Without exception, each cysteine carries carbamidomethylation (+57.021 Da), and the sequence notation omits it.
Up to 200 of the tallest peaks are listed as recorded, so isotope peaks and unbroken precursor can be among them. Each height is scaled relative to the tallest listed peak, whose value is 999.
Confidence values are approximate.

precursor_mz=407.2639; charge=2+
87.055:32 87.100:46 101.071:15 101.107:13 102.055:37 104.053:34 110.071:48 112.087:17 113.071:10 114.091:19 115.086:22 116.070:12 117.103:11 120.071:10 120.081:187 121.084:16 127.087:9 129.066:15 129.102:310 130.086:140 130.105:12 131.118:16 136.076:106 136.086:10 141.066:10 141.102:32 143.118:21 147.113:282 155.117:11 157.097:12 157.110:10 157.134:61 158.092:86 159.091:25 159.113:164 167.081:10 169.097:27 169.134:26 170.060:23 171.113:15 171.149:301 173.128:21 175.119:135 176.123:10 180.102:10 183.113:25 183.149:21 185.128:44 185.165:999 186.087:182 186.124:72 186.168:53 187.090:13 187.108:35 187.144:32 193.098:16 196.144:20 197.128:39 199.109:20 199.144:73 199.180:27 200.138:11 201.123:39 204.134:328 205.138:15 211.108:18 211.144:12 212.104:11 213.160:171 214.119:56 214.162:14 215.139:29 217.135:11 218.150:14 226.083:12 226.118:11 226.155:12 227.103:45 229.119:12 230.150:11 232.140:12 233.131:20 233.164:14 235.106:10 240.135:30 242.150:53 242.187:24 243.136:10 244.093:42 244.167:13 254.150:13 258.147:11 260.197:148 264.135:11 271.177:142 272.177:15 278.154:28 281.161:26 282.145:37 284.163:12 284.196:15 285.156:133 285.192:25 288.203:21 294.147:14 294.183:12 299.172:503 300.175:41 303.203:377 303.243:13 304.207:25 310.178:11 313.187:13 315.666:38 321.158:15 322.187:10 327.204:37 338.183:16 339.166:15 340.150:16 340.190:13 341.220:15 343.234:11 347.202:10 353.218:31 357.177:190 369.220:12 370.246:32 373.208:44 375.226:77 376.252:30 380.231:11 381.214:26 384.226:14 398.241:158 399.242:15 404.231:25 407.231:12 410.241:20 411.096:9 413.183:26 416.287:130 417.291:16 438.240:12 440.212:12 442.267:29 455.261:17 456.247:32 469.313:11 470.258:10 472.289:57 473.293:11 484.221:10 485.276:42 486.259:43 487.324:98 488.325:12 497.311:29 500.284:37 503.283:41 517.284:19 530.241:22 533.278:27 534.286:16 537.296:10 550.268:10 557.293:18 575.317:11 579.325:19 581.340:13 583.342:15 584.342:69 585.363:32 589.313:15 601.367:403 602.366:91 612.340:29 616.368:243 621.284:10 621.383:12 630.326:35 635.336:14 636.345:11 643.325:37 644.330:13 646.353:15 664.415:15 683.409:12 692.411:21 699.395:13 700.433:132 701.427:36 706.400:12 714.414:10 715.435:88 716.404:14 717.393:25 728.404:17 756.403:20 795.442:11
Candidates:
* LVNALVGK: very high, 99%
Mass error: +1.5 ppm; Matched intensity: 49%; Bond coverage: 7 of 7; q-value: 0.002; Measured neutral mass: 812.513 Da; Residues whose order the peaks leave open: none
Ion assignments: y_1 147.11, y_2 204.13, y_3 303.20, y_4 416.29, y_5 487.32, y_5^2 244.17, y_6 601.37, y_7 700.43, b_2 213.16, b_3 327.20, b_4 398.24, y_1-H2O 129.10, y_1-NH3 130.09, y_2-H2O 186.12, y_2-NH3 187.11, y_3-H2O 285.19, y_6-NH3 584.34, y_7-NH3 683.41, b_3-NH3 310.18, b_4-H2O 380.23, b_4-NH3 381.21, a_2 185.17, a_4 370.25, internal ALV 284.20, internal VNA 285.16, internal NAL 299.17, internal ALVG 341.22, immonium N 87.06, immonium K 101.11, y_1-H2O isotope 130.11, a_2 isotope 186.17, y_2 isotope 205.14, b_2 isotope 214.16, internal NAL isotope 300.18, y_3 isotope 304.21, b_4 isotope 399.24, y_4 isotope 417.29, y_5 isotope 488.33, y_6 isotope 602.37

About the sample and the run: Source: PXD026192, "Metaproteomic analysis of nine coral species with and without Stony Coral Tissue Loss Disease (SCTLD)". Recorded for this sample: organism: Meandrina meandrites; material: coral nubbin (tissue with skeleton). The digesting enzyme was trypsin. Spectra from Orbitrap Fusion Lumos.